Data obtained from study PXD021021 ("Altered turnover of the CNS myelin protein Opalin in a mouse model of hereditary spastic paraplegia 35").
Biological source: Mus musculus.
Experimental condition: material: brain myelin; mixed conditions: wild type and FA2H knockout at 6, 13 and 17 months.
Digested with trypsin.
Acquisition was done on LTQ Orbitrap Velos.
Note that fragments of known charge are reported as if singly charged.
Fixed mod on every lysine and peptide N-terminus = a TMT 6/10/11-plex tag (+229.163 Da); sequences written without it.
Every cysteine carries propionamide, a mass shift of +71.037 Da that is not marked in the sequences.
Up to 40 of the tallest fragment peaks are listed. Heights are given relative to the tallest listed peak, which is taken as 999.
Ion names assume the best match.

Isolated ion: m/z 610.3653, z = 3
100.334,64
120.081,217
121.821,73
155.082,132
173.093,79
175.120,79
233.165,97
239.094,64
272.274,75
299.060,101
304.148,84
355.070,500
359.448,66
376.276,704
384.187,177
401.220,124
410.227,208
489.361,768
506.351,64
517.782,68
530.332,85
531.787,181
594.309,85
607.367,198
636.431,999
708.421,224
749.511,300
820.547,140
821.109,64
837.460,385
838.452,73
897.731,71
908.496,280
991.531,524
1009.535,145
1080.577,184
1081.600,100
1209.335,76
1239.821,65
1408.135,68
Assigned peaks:
376.276,y1 +K
489.361,y2 +I
636.431,y3 +F
749.511,y4 +L
820.547,y5 +A
607.367,b3 +TLY
708.421,b4 +T
837.460,b5 +E
908.496,b6 +A
1009.535,b7 +T
1080.577,b8 +A
991.531,b7-H2O
155.082,internal AT-H2O
173.093,internal AT
120.081,immonium F
Top candidate: TLYTEATALFIK
How sure: 0.99
Other candidates: nothing close
PTMs: only the fixed ones | Molecular formula: C81[13C]8H143N15[15N]2O23 | Error: -0.6 ppm | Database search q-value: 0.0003 | Organism: Mus musculus